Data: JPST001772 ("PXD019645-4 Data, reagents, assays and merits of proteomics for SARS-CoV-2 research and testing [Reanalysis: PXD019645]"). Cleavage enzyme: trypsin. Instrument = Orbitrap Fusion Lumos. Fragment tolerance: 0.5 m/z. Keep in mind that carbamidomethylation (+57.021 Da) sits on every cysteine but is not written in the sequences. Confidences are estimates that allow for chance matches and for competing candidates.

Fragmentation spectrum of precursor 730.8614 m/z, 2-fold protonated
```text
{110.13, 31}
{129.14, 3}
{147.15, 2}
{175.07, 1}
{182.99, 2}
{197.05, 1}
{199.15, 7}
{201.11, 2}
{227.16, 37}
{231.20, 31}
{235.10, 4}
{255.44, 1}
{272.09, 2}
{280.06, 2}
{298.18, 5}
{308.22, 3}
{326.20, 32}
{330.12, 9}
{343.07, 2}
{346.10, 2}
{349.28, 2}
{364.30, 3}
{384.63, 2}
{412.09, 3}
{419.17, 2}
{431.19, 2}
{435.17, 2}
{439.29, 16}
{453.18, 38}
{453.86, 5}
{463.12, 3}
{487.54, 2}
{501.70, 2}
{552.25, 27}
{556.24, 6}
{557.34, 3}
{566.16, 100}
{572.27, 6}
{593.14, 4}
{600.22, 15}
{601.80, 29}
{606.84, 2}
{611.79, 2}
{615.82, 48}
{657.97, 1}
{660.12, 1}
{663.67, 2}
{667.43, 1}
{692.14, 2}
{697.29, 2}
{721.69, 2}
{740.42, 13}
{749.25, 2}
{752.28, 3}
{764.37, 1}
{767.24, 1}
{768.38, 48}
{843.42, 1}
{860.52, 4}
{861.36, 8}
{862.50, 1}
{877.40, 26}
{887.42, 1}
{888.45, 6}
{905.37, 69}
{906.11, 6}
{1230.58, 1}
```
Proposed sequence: RGESGLPAHPEVPD [secure, 99%]
Mods: none
Molecular formula: C62H97N19O22
Calculated mass: 1459.7056 Da
Intensity explained: 72%
Bond coverage: 7 of 13
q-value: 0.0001
Precursor neutral mass: 1459.708 Da
Labelled peaks:
566.16: b11^2
905.37: b9
615.82: b12^2
768.38: b8
453.18: b9^2
326.20: b3-NH3
110.13: imm H
231.20: y2
877.40: a9
600.22: b6
740.42: a8
330.12: y3
861.36: y8
556.24: y5
572.27: a6
888.45: b9-NH3
412.09: b4-H2O
129.14: a1
557.34: y5+i
697.29: b7
431.19: y8^2
501.70: b10^2
862.50: y8+i
887.42: b9-H2O
1230.58: b12
197.05: b2-NH3